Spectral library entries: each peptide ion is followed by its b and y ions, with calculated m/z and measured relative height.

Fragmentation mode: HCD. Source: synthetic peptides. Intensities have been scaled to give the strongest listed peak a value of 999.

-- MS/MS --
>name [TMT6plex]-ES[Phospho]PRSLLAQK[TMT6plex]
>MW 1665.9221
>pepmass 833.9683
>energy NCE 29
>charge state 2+
# Peak m/z,RelativeIntensity,annotation
359.213,140,b1
376.276,340,y1
504.334,90,y2
526.211,140,b2
571.366,999,y8 2+
575.371,140,y3
646.334,60,b9 2+
654.866,60,y9 2+
801.540,50,y5
888.572,110,y6
979.481,30,b6
1092.565,40,b7
1141.725,390,y8
1291.661,30,b9
1308.724,30,y9

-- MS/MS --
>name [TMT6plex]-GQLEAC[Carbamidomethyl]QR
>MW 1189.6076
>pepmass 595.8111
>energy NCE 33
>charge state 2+
# Peak m/z,RelativeIntensity,annotation
175.119,649,y1
287.192,180,b1
303.178,150,y2
415.250,210,b2
528.334,370,b3
534.245,569,y4
657.377,999,b4
663.288,210,y5
728.414,699,b5
776.372,190,y6
888.445,410,b6
1016.503,240,b7

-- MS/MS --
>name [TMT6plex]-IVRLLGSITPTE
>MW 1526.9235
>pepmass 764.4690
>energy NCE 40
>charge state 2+
# Peak m/z,RelativeIntensity,annotation
148.060,150,y1
249.108,999,y2
343.254,230,b1
346.161,869,y3
441.310,60,b6 2+
442.323,110,b2
447.209,100,y4
484.826,360,b7 2+
541.368,140,b8 2+
591.892,150,b9 2+
598.424,70,b3
640.419,30,b10 2+
690.942,20,b11 2+
711.508,20,b4
824.592,20,b5
881.613,20,b6
968.645,110,b7
1081.729,40,b8
1182.777,50,b9
1185.684,10,y11

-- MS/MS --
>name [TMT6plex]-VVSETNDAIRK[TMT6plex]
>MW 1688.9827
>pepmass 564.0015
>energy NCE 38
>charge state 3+
# Peak m/z,RelativeIntensity,annotation
266.692,40,y2 2+
329.239,270,b1
358.753,999,y4 2+
376.276,549,y1
416.266,30,y5 2+
428.307,200,b2
515.339,360,b3
523.811,220,y7 2+
588.333,40,y8 2+
631.849,200,y9 2+
644.382,220,b4
657.864,80,b10 2+
681.383,410,y10 2+
716.498,40,y4
745.429,140,b5
859.472,40,b6
974.499,270,b7
1045.536,80,b8
1361.759,30,y10

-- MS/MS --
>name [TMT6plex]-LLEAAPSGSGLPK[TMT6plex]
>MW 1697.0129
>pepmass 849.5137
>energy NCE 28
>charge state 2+
# Peak m/z,RelativeIntensity,annotation
343.254,240,b1
376.276,20,y1
456.338,230,b2
473.328,999,y2
486.290,20,y8 2+
585.381,370,b3
586.413,60,y3
643.434,70,y4
656.418,430,b4
727.455,899,b5
730.466,40,y5
787.488,60,y6
824.508,20,b6
874.520,30,y7
911.540,30,b7
971.572,699,y8
1042.609,150,y9
1055.593,40,b9
1112.615,60,b10
1113.646,170,y10
1225.699,170,b11
1242.689,60,y11
1355.773,60,y12

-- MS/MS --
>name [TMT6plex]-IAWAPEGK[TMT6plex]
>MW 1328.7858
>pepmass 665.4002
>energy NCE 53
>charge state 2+
# Peak m/z,RelativeIntensity,annotation
343.254,999,b1
376.276,90,y1
414.291,789,b2
433.297,230,y2
562.340,60,y3
600.371,90,b3
659.393,120,y4
671.408,10,b4
730.430,30,y5

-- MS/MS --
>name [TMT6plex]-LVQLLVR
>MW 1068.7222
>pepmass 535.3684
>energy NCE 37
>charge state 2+
# Peak m/z,RelativeIntensity,annotation
175.119,999,y1
274.187,60,y2
343.254,320,b1
387.271,50,y3
442.323,230,b2
500.355,60,y4
570.381,629,b3
628.414,140,y5
683.465,749,b4
727.482,320,y6
796.549,490,b5
895.618,150,b6

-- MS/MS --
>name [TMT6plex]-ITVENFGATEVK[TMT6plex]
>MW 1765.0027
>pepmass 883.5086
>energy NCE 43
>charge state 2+
# Peak m/z,RelativeIntensity,annotation
343.254,999,b1
376.276,749,y1
444.302,869,b2
475.344,340,y2
543.370,270,b3
604.387,100,y3
672.413,320,b4
705.434,110,y4
776.472,50,y5
786.456,230,b5
833.493,100,y6
933.524,60,b6
980.561,40,y7
990.546,80,b7
1061.583,50,b8
1094.604,20,y8
1162.631,10,b9
1223.647,20,y9
1291.673,20,b10

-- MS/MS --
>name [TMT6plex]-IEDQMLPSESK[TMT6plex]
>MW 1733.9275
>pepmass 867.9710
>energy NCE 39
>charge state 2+
# Peak m/z,RelativeIntensity,annotation
343.254,250,b1
376.276,210,y1
463.308,310,y2
472.297,210,b2
587.324,759,b3
592.350,90,y3
679.382,80,y4
715.382,460,b4
776.435,999,y5
846.423,539,b5
889.519,180,y6
959.507,330,b6
1020.560,80,y7
1143.592,10,b8
1148.618,80,y8
1263.645,30,y9
1272.634,20,b9
1392.688,50,y10

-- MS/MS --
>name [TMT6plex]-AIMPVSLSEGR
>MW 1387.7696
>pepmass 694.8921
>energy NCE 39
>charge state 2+
# Peak m/z,RelativeIntensity,annotation
175.119,250,y1
232.140,659,y2
301.207,999,b1
361.183,40,y3
414.291,869,b2
422.730,10,y8 2+
448.215,70,y4
545.332,659,b3
561.299,40,y5
642.385,30,b4
648.331,70,y6
741.453,130,b5
747.400,30,y7
828.485,140,b6
844.452,380,y8
941.569,30,b7
975.493,210,y9
1028.601,30,b8
1088.577,170,y10
1157.644,30,b9
1214.665,50,b10

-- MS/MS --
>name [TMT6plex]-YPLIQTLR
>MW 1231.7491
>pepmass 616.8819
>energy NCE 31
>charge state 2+
# Peak m/z,RelativeIntensity,annotation
175.119,230,y1
288.203,30,y2
389.251,20,y3
393.234,699,b1
420.769,40,y7 2+
490.286,10,b2
517.309,30,y4
603.370,150,b3
630.393,40,y5
716.454,210,b4
743.477,30,y6
840.530,999,y7
844.513,130,b5
945.561,120,b6
1058.645,100,b7

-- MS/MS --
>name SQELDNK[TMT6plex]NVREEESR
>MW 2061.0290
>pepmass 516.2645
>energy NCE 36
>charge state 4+
# Peak m/z,RelativeIntensity,annotation
175.119,90,y1
216.098,250,b2
262.151,360,y2
345.140,20,b3
391.194,40,y3
403.194,20,y6 2+
452.728,50,y7 2+
459.255,50,y9 3+
497.269,440,y10 3+
509.749,160,y8 2+
520.236,40,y4
535.611,310,y11 3+
573.306,490,y12 3+
616.320,999,y13 3+
649.279,60,y5
659.006,40,y14 3+
900.950,10,b13 2+